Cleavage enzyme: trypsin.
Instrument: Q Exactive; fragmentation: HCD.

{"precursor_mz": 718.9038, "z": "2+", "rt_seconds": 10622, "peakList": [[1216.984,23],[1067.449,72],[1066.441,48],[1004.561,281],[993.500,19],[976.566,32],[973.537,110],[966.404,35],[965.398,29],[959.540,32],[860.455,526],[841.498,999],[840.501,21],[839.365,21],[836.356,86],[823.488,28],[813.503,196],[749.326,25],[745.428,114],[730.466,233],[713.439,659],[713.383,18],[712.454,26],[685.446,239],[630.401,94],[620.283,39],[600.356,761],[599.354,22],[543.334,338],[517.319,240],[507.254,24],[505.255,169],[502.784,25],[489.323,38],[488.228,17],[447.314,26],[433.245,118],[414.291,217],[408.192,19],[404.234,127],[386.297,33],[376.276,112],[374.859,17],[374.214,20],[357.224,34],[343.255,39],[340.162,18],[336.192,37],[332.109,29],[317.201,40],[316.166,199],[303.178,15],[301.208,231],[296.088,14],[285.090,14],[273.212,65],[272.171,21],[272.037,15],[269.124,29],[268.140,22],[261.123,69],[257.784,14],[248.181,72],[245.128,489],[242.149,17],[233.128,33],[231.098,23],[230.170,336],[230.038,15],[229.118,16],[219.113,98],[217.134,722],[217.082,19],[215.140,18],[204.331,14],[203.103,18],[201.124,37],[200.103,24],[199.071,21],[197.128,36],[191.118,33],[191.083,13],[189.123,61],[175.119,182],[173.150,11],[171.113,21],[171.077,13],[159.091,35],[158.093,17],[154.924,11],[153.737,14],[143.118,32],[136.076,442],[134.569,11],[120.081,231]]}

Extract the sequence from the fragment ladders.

A neutral mass of 1435.793 Da follows from the precursor at m/z 718.9038 with charge 2+.

y ladder as read from the C-terminus, with water plus a proton (19.018) as the base:
y2 189.123: +170.105 = perhaps A + V, or G + L/I (order unknown)
y3 336.192: +147.069 = F
y4 433.245: +97.053 = P
From the last y ion up to MH+: 1003.56 = a gap that this step does not resolve

We read the b series from the N-terminus, starting from a proton (1.007):
b1 301.208: +300.201 = A with the terminal +229.16
b2 414.291: +113.083 = L/I
b3 543.334: +129.043 = E
b4 600.356: +57.022 = G
b5 713.439: +113.083 = L/I
b6 841.498: +128.059 = Q
b7 1004.561: +163.063 = Y

The steps fix [+229.1629]-ALEGLQYPF[170.105], where a mass stands for residues that they leave open. Any L could be I.

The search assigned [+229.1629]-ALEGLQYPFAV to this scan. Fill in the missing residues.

- AV: calculated 170.106, observed 170.105
Total: 1435.791 Da calculated, 1435.793 Da from the precursor.

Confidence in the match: very high
What each peak is:
m/z 189.123: y2
m/z 336.192: y3
m/z 433.245: y4
m/z 301.208: b1
m/z 414.291: b2
m/z 543.334: b3
m/z 600.356: b4
m/z 713.439: b5
m/z 841.498: b6
m/z 1004.561: b7
m/z 171.113: y2-18
m/z 823.488: b6-18
m/z 273.212: a1
m/z 386.297: a2
m/z 685.446: a5
m/z 813.503: a6
m/z 976.566: a7
m/z 191.118: internal FA-28
m/z 217.134: internal PF-28
m/z 219.113: internal FA
m/z 233.128: internal YP-28
m/z 242.149: internal LQ
m/z 245.128: internal PF
m/z 261.123: internal YP
m/z 316.166: internal PFA
m/z 408.192: internal YPF
m/z 120.081: immonium F
m/z 136.076: immonium Y
m/z 230.170: intact tag